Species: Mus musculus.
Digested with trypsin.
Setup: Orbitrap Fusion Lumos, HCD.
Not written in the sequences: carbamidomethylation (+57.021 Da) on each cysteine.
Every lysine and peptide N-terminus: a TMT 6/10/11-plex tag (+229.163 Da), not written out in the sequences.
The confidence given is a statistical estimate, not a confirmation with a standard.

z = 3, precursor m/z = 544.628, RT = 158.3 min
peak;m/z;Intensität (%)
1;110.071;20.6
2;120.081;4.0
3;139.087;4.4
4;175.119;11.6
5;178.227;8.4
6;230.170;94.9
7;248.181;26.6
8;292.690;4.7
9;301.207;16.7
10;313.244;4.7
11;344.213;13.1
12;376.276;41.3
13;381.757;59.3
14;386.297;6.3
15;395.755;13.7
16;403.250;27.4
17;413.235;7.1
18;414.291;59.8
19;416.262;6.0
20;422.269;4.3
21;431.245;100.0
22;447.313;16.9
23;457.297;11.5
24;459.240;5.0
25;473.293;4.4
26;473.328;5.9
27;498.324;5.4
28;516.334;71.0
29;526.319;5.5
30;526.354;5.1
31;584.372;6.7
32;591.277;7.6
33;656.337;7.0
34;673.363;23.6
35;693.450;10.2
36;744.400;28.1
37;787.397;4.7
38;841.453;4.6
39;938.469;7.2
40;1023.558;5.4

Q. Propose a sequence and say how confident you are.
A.
1. ALPLS(ph)PAQELQR - very strong

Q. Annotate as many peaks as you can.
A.
- 175.119: y1
- 416.262: y3
- 673.363: y5
- 744.400: y6
- 841.453: y7
- 301.207: b1
- 414.291: b2
- 656.337: y5-NH3
- 1023.558: y9-H3PO4
- 693.450: b5-H3PO4
- 386.297: a2
- 230.170: tag ion

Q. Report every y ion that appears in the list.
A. y1, y3, y5, y6 and y7.

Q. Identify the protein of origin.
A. Ras and Rab interactor 1 (Rin1, Q921Q7), residues 586 to 597.

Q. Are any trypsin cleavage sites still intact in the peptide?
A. Count: 0.